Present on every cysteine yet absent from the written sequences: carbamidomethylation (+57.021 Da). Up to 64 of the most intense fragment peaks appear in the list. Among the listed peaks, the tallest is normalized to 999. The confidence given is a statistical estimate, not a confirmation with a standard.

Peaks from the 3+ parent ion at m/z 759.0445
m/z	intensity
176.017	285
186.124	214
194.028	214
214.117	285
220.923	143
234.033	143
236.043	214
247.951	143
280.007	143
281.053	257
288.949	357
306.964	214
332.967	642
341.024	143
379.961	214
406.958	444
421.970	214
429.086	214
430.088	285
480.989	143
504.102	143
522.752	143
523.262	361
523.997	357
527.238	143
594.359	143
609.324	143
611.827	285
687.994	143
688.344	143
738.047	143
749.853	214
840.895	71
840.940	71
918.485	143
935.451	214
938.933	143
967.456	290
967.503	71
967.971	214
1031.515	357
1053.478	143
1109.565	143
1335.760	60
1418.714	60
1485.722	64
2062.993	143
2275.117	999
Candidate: NVKGPVRENDILCLM(+15.99)ESER (90%)
Modifications: oxidation on M15
Calculated mass: 2274.1097 Da
Precursor error: +0.9 ppm
Share of listed intensity explained: 32%
Cleavages seen: 7 of 18
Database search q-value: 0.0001
Neutral mass: 2274.112 Da
Order not shown by the fragments: N1-V2, P5-V6, R7-D10, C13-R19
Assigned peaks: a2 186.124, b2 214.117, y8++ 527.238, b11++ 611.827, y13++ 840.895, y16-CH4SO++ 935.451, y15++ 938.933, y16++ 967.456, y17++ 1031.515, y8 1053.478, b10 1109.565, b12 1335.760, prec 2275.117

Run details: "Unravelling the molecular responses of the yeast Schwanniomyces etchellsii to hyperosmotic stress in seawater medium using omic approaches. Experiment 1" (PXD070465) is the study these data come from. Recorded for this sample: organism: Schwanniomyces etchellsii; strain: CECT 11406; material: yeast cells. The digesting enzyme was trypsin. Run on TripleTOF 6600+.